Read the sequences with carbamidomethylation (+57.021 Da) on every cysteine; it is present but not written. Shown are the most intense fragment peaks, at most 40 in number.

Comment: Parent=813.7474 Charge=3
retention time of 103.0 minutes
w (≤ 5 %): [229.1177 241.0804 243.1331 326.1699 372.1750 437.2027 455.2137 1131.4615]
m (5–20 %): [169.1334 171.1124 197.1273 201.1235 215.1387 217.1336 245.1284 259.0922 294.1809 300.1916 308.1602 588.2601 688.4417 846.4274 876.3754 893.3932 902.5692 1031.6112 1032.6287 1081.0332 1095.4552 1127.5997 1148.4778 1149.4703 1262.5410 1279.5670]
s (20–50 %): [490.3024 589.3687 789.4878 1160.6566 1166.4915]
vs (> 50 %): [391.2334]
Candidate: AVSDNTTGFSDAIEEITVVVPFK
Certainty: 99%
Molecular formula: C109H171N25O38; Theoretical neutral mass: 2438.2217 Da; Mass error: -0.5 ppm; Explained intensity: 88%; Cleavages seen: 14 of 22; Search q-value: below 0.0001; Protein match: Transcription initiation factor TFIID subunit 2 (SMACR_04947, A0A8S9A561); Organism: Sordaria macrospora; Precursor neutral mass: 2438.220 Da; Residues whose order the peaks leave open: A1-V2, S3-T6, T7-F9, S10-D11, F22-K23
Peak labels: 294.18 (y(2)); 391.23 (y(3)); 490.30 (y(4)); 589.37 (y(5)); 688.44 (y(6)); 789.49 (y(7)); 902.57 (y(8)); 1031.61 (y(9)); 1160.66 (y(10)); 171.11 (b(2)); 588.26 (b(6)); 893.39 (b(9)); 1095.46 (b(11)); 1166.49 (b(12)); 1279.57 (b(13)); 876.38 (b(9)-NH3); 1148.48 (b(12)-H2O); 1149.47 (b(12)-NH3); 1262.54 (b(13)-NH3); 169.13 (int VP-CO); 197.13 (int VP); 201.12 (int TV); 215.14 (int IT); 217.13 (int PF-CO); 241.08 (int EE-H2O); 243.13 (int IE); 245.13 (int PF); 259.09 (int EE); 300.19 (int TVV); 372.18 (int IEE)

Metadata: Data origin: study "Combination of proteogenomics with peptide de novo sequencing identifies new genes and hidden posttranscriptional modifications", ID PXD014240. The analysed material came from Sordaria macrospora. Recorded for this sample: strain: R19027 (wild type); genotype: wild type; genome: PRJNA391581; material: mycelium; time: 7 days; medium: BMM liquid medium; method: trypsin digestion, pH 8. Digestion was done with trypsin.